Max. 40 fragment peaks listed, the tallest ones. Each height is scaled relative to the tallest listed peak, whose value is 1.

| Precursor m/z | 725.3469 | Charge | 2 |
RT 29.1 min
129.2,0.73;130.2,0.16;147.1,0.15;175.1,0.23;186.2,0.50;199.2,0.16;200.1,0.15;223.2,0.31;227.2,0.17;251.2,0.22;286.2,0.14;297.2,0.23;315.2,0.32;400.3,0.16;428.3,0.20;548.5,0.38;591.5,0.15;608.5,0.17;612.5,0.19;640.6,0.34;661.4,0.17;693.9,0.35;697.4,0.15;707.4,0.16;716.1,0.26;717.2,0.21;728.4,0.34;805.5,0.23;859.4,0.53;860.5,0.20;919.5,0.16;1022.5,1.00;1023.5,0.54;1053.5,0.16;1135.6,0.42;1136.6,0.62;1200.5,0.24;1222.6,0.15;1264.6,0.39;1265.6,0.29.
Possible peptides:
- GKEIYMTMAYSR	firm, 99%
Formula: C63H100N16O19S2
Calculated monoisotopic mass: 1448.6792 Da
Intensity explained: 49%
Bonds covered: 6 of 11
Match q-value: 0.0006
Measured neutral mass: 1448.679 Da
Peaks accounted for:
- y8, 1022.5
- y8 iso1, 1023.5
- y7, 859.4
- b2, 186.2
- y9, 1135.6
- y10, 1264.6
- y6, 728.4
- b3, 315.2
- y10 iso1, 1265.6
- b7-H2O, 805.5
- y1, 175.1
- b3-H2O, 297.2
- y7 iso1, 860.5
- b4, 428.3
- a4, 400.3
- b5, 591.5

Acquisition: organism=Mus musculus. Recorded for this sample: strain: TX1072 female embryonic stem cell line or derived clone; material: embryonic stem cell nuclear extract; extract: anti-FLAG immunoprecipitation, on-bead digest. Digestion protease: trypsin. MS2 spectra: HCD, acquired on Orbitrap Fusion. Expect fragment mass errors of up to 0.5 m/z.